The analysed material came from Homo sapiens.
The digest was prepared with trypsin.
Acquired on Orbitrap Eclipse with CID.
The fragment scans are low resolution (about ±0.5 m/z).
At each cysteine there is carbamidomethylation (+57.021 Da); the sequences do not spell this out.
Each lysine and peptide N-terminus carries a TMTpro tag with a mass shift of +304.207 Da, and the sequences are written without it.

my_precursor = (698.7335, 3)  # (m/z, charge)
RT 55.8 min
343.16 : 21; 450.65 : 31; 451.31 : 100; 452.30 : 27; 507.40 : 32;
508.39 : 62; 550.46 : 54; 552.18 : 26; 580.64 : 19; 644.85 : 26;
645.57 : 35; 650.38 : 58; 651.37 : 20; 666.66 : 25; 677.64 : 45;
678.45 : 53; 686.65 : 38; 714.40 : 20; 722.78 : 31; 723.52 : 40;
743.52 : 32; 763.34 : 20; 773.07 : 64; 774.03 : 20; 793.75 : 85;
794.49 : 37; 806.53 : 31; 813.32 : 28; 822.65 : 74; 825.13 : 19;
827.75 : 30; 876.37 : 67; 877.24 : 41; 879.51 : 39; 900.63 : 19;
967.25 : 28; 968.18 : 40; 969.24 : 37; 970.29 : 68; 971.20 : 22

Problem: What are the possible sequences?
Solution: TEDIHLFQQQVK, almost certain

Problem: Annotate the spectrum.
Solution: 451.31 y1; 822.65 b11(2+); 773.07 b10(2+); 650.38 b3; 550.46 y2; 678.45 y3; 507.40 b6(2+) or a2; 806.53 y4; 722.78 y9(2+); 452.30 y1 isotope; 644.85 b8(2+); 666.66 y8(2+); 651.37 b3 isotope; 763.34 b4; 900.63 b5; 580.64 b7(2+)

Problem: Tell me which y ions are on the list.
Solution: y1, y2, y3, y4, y8 and y9.

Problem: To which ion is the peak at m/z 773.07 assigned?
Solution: Identity of m/z 773.07: b10(2+) - the first 10 residues (TEDIHLFQQQ), charge 2+.

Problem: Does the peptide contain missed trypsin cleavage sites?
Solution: Missed sites: 0.